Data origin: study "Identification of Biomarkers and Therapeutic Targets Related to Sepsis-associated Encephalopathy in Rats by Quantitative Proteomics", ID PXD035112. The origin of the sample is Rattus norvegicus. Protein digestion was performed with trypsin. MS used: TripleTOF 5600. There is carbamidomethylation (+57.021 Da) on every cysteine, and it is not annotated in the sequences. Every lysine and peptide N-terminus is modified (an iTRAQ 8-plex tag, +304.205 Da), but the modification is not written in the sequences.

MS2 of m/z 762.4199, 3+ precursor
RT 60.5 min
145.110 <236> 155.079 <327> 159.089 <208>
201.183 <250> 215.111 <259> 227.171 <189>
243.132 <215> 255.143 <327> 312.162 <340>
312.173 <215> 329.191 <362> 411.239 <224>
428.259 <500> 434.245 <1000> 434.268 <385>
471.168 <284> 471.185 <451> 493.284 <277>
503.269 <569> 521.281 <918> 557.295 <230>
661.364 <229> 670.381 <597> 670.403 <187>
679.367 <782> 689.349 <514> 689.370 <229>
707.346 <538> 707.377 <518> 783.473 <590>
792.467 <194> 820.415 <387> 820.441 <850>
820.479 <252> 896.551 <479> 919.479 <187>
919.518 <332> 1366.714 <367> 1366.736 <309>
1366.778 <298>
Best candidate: ESWLVPGSNDLLLEVGPR, 99%
Chemical formula: C96[13C]7H165N26[15N]O31
Monoisotopic mass: 2284.2370 Da
Precursor mass error: +0.4 ppm
Matched intensity: 67%
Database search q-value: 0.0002
Measured neutral mass: 2284.238 Da
Residues the ladder does not order: P6-D10, G16-R18
Fragment assignments:
mz,ion
434.245,b1
521.281,b2
820.441,b4
679.367,a3
670.381,y6
783.473,y7
503.269,b2-H2O
707.377,b3
689.349,b3-H2O
428.259,y4
896.551,y8
329.191,y3
312.162,y3-NH3
919.518,b5
155.079,PG internal
255.143,y2-NH3
1366.736,y13
493.284,a2
557.295,y5
411.239,y4-NH3
243.132,LE internal
159.089,imm. W